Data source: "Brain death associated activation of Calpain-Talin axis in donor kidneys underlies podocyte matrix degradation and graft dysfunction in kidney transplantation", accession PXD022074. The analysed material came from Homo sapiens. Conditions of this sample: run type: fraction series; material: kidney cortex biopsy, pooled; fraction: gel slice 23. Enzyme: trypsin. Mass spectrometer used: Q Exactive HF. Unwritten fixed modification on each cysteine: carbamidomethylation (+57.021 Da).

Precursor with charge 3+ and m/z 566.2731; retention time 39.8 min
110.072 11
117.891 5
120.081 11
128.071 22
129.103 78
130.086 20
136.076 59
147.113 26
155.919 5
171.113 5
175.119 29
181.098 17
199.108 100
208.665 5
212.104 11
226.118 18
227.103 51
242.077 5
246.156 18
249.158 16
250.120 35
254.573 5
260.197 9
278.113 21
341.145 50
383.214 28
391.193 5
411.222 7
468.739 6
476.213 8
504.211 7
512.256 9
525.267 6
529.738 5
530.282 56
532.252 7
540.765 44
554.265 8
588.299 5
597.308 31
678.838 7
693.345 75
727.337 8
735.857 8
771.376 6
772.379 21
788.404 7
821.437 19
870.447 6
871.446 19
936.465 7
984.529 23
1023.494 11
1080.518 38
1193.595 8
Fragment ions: [(175.12, "y1"), (246.16, "y2"), (383.21, "y3"), (530.28, "y4"), (693.35, "y5"), (821.44, "y6"), (411.22, "y6^2"), (936.47, "y7"), (468.74, "y7^2"), (1023.49, "y8"), (512.26, "y8^2"), (1080.52, "y9"), (540.77, "y9^2"), (1193.60, "y10"), (597.31, "y10^2"), (678.84, "y11^2"), (735.86, "y12^2"), (771.38, "y13^2"), (227.10, "b2"), (341.15, "b3"), (504.21, "b4"), (532.25, "y9-NH3^2"), (588.30, "y10-H2O^2"), (727.34, "y12-NH3^2"), (128.07, "a1"), (199.11, "a2"), (476.21, "a4"), (171.11, "internal IG"), (250.12, "internal NY-CO"), (278.11, "internal NY"), (110.07, "imm(H)"), (120.08, "imm(F)"), (136.08, "imm(Y)")]
Proposed peptide: (+26.02)-EANYIGSDKYFHAR (confidence 90%)
PTMs: an acetaldehyde adduct on the N-terminus | Error: -1.8 ppm | Neutral mass: 1695.797 Da